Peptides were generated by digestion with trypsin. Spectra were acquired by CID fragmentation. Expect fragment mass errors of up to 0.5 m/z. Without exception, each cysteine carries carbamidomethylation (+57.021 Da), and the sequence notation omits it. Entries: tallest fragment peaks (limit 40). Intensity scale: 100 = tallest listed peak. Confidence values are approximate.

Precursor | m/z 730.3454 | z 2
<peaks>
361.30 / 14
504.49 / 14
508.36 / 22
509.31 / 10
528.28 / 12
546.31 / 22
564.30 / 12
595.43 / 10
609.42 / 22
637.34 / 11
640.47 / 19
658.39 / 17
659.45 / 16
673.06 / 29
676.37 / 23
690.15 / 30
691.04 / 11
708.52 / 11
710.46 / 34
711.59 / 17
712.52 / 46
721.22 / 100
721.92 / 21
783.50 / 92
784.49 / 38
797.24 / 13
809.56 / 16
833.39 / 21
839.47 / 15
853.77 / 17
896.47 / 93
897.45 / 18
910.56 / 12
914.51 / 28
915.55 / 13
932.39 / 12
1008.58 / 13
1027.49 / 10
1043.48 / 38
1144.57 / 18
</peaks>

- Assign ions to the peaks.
  361.30 -> y2, 508.36 -> y3, 609.42 -> y4, 710.46 -> y5, 839.47 -> y6, 896.47 -> y7, 1043.48 -> y8, 1144.57 -> y9, 637.34 -> y10^2, 564.30 -> b5, 546.31 -> b5-18, 833.39 -> b8-18, 721.22 -> p-18^2, 509.31 -> y3 iso1, 711.59 -> y5 iso1, 897.45 -> y7 iso1

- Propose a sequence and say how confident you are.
  VSETFGETTFWR (prob. 99%)

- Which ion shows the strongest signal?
  The peak at m/z 721.22 is the ion p-18^2, which here means the whole peptide after loss of water.

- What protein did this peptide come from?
  Uncharacterized protein (A0A8W8LN59), residues 67 to 78.

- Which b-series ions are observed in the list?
  b5.

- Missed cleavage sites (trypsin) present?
  No, none.